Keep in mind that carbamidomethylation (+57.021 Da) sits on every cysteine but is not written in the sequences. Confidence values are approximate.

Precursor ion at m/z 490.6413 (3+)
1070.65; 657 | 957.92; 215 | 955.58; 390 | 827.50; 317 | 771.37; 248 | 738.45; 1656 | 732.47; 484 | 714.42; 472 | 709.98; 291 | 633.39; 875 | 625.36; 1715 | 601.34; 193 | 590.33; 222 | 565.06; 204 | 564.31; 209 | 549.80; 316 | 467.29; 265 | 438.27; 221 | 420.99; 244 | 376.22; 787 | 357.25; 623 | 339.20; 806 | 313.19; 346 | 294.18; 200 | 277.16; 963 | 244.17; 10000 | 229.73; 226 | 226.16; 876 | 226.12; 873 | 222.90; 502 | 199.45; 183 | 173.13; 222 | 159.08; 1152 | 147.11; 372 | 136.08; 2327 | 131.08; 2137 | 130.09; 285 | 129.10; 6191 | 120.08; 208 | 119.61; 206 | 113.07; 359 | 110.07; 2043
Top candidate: ASIKPQLVYLIPK [0.99]
Mods: none
Chemical formula: C71H120N16O17
Theoretical neutral mass: 1468.9017 Da
Explained intensity: 81%
Bond coverage: 7 of 12
Protein: ABC transporter-related RNase L inhibitor (NVIE_017610, A0A060HHF1)
Position in protein: 170-182
Organism: Nitrososphaera viennensis
Observed mass: 1468.902 Da
Fragment annotation: 129.10 -> y1-H2O, 130.09 -> y1-NH3, 131.08 -> a2, 136.08 -> Y immonium, 147.11 -> y1, 159.08 -> b2, 226.12 -> int(PQ), 226.16 -> y2-H2O, 244.17 -> y2, 277.16 -> int(YL), 313.19 -> b6 2+, 339.20 -> int(PQL), 357.25 -> y3, 376.22 -> int(LVY), 438.27 -> int(PQLV), 467.29 -> int(IKPQ), 625.36 -> b6, 633.39 -> y5, 714.42 -> int(PQLVYL), 732.47 -> y6, 738.45 -> b7

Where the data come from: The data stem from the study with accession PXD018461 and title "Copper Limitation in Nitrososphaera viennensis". The biological source of the sample is Nitrososphaera viennensis EN76. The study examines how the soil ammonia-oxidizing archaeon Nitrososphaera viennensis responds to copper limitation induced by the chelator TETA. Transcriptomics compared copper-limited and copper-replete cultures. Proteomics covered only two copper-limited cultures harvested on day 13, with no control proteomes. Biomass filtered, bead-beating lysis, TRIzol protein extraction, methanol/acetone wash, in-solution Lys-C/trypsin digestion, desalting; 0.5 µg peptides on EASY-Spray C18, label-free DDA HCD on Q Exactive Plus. Recorded for this sample: strain: EN76; material: cells; treatment: copper limitation (TETA chelator); time: 13 days; extract: TRIzol protein extract. Enzyme used for proteolysis: trypsin. MS instrument: Q Exactive Plus. Fragments with a clear isotope pattern were recalculated as singly charged ions.